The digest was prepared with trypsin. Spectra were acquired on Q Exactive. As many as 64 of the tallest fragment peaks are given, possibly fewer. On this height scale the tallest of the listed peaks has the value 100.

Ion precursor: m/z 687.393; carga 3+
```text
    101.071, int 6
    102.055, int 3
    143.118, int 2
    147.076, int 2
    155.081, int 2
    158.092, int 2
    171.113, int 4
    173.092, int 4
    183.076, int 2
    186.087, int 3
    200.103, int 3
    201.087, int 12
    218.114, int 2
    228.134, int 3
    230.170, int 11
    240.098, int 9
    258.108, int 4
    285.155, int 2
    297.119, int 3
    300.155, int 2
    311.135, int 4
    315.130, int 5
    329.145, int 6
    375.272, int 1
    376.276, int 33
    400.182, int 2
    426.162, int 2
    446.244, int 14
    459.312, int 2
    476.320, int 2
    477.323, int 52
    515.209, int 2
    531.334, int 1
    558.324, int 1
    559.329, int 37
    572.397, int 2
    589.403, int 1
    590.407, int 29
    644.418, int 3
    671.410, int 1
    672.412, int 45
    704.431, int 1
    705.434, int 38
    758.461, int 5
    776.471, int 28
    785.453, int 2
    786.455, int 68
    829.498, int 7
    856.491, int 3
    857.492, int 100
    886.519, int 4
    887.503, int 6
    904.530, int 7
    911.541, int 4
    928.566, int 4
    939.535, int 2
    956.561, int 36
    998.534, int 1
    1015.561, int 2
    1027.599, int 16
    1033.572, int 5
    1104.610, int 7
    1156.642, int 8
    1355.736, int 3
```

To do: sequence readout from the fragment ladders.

Neutral mass 2059.157 Da (precursor m/z 687.393, 3+).

We read the y series from the C-terminus, starting from water plus a proton (19.018):
y1 376.276: +357.258 = K(+229.16)
y2 477.323: +101.047 = T
y3 590.407: +113.084 = L/I
y4 705.434: +115.027 = D
y5 776.471: +71.037 = A
y6 904.530: +128.059 = Q
y7 1033.572: +129.042 = E
y8 1104.610: +71.038 = A
Gap between the last y ion and the whole peptide (MH+): 955.55 = residues left unassigned

Starting from a proton (1.007), the b series reads from the N-terminus:
b2 446.244: +445.237 = a gap that may be D + T, or E + S, after taking off the terminal +229.16 (this step gives no order)
b3 559.329: +113.085 = L/I
b4 672.412: +113.083 = L/I
b5 786.455: +114.043 = N
b6 857.492: +71.037 = A
b7 956.561: +99.069 = V
b8 1027.599: +71.038 = A
b9 1156.642: +129.043 = E
b11 1355.736: +199.094 = a gap that may be A + Q (this step gives no order)

These singly charged ions give only part of the sequence: <445.237>LLNAVAEQADLTK[TMT6plex]. Mass does not tell L from I, so L stands for either.

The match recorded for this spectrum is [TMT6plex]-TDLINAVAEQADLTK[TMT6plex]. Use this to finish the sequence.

445.237 Da is [TMT6plex]-TD, whose residues add up to 445.238.
The whole peptide comes to 2059.157 Da, against 2059.157 measured.

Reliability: 0.99
Peak assignments: 376.276: y1, 477.323: y2, 590.407: y3, 705.434: y4, 776.471: y5, 904.530: y6, 1033.572: y7, 1104.610: y8, 446.244: b2, 559.329: b3, 672.412: b4, 786.455: b5, 857.492: b6, 956.561: b7, 1027.599: b8, 1156.642: b9, 1355.736: b11, 459.312: y2-18, 572.397: y3-18, 758.461: y5-18, 886.519: y6-18, 887.503: y6-17, 1015.561: y7-18, 939.535: b7-17, 531.334: a3, 644.418: a4, 829.498: a6, 928.566: a7, 143.118: int. AV-28, 158.092: int. NA-28, 171.113: int. AV, 173.092: int. AE-28, 183.076: int. AE-18, 186.087: int. NA, 200.103: int. QA, 201.087: int. AE, 228.134: int. IN, 240.098: int. EQ-18, 258.108: int. EQ, 285.155: int. NAV, 300.155: int. VAE, 311.135: int. AEQ-18, 315.130: int. QAD, 329.145: int. AEQ, 400.182: int. AEQA, 101.071: immonium Q, 102.055: immonium E, 230.170: intact tag